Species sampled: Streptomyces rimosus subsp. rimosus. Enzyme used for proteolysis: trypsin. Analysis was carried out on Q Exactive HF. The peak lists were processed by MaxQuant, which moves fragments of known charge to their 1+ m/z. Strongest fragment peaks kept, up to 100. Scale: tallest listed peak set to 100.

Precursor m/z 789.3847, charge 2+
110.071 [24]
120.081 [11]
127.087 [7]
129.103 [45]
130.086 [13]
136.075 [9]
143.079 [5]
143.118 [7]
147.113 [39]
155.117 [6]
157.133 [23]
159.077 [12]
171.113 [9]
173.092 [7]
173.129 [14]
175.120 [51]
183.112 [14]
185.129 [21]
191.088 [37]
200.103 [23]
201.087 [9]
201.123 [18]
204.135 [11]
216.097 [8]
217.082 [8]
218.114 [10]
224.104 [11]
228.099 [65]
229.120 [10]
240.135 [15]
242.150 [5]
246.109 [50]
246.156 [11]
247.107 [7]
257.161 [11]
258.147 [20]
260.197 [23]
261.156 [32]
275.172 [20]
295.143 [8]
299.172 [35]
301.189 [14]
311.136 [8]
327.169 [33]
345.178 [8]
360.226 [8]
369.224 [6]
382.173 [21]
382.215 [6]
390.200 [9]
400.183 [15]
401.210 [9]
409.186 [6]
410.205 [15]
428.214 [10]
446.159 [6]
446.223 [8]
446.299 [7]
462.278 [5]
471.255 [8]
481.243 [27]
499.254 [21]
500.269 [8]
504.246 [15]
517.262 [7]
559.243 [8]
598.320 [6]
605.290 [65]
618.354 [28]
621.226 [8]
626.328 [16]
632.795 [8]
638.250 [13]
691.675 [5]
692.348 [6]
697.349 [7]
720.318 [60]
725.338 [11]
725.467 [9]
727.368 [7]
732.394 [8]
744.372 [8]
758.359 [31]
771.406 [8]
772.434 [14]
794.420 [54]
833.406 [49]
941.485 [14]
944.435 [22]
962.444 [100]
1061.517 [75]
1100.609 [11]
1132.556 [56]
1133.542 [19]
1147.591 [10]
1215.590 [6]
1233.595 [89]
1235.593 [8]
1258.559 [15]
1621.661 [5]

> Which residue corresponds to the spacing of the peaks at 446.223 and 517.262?
The gap equals 71.039 and corresponds to alanine (A), which has a residue mass of 71.037.

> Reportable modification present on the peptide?
No.

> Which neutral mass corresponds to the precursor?
Evaluating 2 × (m/z − 1.00728) gives 1576.755 Da.

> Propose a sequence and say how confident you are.
SGTVTAVELDTNDQK (99%)

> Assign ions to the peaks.
147.11 = y1+, 275.17 = y2+, 390.20 = y3+, 504.25 = y4+, 605.29 = y5+, 720.32 = y6+, 833.41 = y7+, 962.44 = y8+, 1061.52 = y9+, 1132.56 = y10+, 1233.60 = y11+, 246.11 = b3+, 345.18 = b4+, 446.22 = b5+, 517.26 = b6+, 129.10 = y1-H2O+, 130.09 = y1-NH3+, 257.16 = y2-H2O+, 258.15 = y2-NH3+, 944.44 = y8-H2O+, 1215.59 = y11-H2O+, 228.10 = b3-H2O+, 327.17 = b4-H2O+, 428.21 = b5-H2O+, 499.25 = b6-H2O+, 598.32 = b7-H2O+, 727.37 = b8-H2O+, 218.11 = a3+, 143.12 = internal-AV-CO, 159.08 = internal-GT, 171.11 = internal-AV, 173.09 = internal-TA, 173.13 = internal-TV-CO, 183.11 = internal-TV-H2O, 201.12 = internal-TV, 216.10 = internal-TN, 217.08 = internal-DT, 229.12 = internal-VE

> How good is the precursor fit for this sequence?
-2.0 ppm, based on a calculated m/z of 789.3863.

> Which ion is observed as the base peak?
Ion y8+ is the peak at m/z 962.444: the last 8 residues (ELDTNDQK), charge 1+.

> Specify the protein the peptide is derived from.
Peptidase propeptide and YPEB domain protein (SRIMR7_08755, A0ABY3YWB7), residues 112 to 126.

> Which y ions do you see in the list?
y1, y2, y3, y4, y5, y6, y7, y8, y9, y10 and y11.